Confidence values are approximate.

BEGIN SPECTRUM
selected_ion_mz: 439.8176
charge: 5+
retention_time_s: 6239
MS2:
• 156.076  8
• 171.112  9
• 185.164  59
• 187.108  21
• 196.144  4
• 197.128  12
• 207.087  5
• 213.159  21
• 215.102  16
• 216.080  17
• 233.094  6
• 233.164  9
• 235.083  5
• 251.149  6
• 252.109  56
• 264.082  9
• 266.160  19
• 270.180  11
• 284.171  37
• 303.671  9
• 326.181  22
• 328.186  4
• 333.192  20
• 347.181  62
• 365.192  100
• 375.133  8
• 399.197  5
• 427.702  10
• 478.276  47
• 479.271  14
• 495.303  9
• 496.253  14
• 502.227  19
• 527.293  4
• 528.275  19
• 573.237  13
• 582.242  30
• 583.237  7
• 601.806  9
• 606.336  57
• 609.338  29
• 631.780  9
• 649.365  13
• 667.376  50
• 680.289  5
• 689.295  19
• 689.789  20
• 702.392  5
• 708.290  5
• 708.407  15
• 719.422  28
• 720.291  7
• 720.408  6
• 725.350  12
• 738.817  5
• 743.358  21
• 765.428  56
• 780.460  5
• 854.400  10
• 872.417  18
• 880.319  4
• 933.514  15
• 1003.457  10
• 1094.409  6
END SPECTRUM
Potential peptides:
  HNILQIVDVC(cam)MESEKDHK, probability 0.99
Chemical formula: C92H151N27O31S2; Monoisotopic mass: 2194.0511 Da; Mass error: +0.2 ppm; Matched intensity: 64%; Bond coverage: 14 of 17; Residues whose order the peaks leave open: H1-N2, S13-E14, H17-K18
What each peak is:
- int(IV-28), 185.164
- int(VD-28), 187.108
- int(IV), 213.159
- int(VD), 215.102
- b2-17, 235.083
- b2, 252.109
- y2-18, 266.160
- y2, 284.171
- b5^2, 303.671
- int(IVD), 328.186
- b3-18, 347.181
- b3, 365.192
- int(DVC(cam)), 375.133
- y3, 399.197
- y7-18^2, 427.702
- b4, 478.276
- y8^2, 502.227
- y4, 527.293
- y9-18^2, 573.237
- y9^2, 582.242
- b5, 606.336
- y10^2, 631.780
- y11-18^2, 680.289
- y11^2, 689.295
- b6-17, 702.392
- b6, 719.422
- y6-18, 725.350
- y12^2, 738.817
- y6, 743.358
- y7-18, 854.400
- y7, 872.417
- b8, 933.514
- y8, 1003.457

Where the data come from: The sample originates from Homo sapiens. Experimental condition: strain: K562; treatment: none (nuclear proteome); extract: nuclear extract, FASP digest; method: label-free, SAX fractionation; fraction: SAX pH 5. Frag. method: HCD.